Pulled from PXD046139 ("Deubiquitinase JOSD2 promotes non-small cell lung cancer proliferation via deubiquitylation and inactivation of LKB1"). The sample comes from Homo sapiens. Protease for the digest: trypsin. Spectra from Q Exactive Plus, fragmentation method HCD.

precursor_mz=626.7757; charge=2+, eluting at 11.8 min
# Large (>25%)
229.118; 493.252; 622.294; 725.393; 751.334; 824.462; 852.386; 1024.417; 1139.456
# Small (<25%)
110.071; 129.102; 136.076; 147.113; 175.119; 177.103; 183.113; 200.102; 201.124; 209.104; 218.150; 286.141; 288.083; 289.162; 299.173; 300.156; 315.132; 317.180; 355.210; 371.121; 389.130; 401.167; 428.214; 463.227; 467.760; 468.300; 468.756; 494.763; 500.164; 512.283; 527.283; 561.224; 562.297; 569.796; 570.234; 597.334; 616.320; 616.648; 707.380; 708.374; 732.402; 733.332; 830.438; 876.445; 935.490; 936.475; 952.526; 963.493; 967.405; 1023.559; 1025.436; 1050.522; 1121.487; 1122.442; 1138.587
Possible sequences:
- LN(deam)GDTEEGFNR 0.99
Molecular formula: C51H77N15O22
Calculated monoisotopic mass: 1251.5368 Da
Precursor mass error: +0.1 ppm
Share of listed intensity explained: 42%
Cleavages seen: 9 of 10
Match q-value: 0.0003
Protein's organism: Homo sapiens
Neutral mass: 1251.537 Da
Peak assignments: y10+ at 1139.46, b2+ at 229.12, y5+ at 622.29, y7+ at 852.39, y6+ at 751.33, y4+ at 493.25, y8+ at 967.41, a2+ at 201.12, internal-N(deam)GD at 288.08, b4+ at 401.17, y2+ at 289.16, y10-NH3+ at 1122.44, y10++ at 570.23, y1+ at 175.12, internal-N(deam)GDT at 389.13, y6-H2O+ at 733.33, b3+ at 286.14, y10-H2O++ at 561.22